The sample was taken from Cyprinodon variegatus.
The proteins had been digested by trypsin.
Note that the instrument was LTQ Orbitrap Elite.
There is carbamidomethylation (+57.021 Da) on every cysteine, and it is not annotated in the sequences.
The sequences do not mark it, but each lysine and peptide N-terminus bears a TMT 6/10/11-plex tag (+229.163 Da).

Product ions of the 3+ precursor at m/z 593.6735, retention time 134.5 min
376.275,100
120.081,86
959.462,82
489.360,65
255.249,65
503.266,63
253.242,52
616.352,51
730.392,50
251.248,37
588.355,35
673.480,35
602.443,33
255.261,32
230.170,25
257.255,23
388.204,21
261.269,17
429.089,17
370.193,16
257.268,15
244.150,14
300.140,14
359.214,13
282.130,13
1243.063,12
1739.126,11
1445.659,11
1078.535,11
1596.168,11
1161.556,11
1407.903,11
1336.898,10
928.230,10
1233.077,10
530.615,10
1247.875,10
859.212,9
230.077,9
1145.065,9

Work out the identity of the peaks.
376.28 [y1] | 489.36 [y2] | 602.44 [y3] | 673.48 [y4] | 359.21 [b1] | 503.27 [b3] | 616.35 [b4] | 730.39 [b5] | 959.46 [b7] | 588.36 [a4] | 230.08 [ND internal] | 120.08 [F immonium] | 230.17 [intact tag]

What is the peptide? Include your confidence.
#1 ESGLNNDFALLK, probability 99%

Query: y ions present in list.
y1, y2, y3 and y4.

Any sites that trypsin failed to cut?
Count: 0.

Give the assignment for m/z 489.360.
The peak at m/z 489.360 is y2: the last 2 residues (LK), charge 1+.

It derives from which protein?
Fetuin B (A0A3Q2EC03), residues 173 to 184.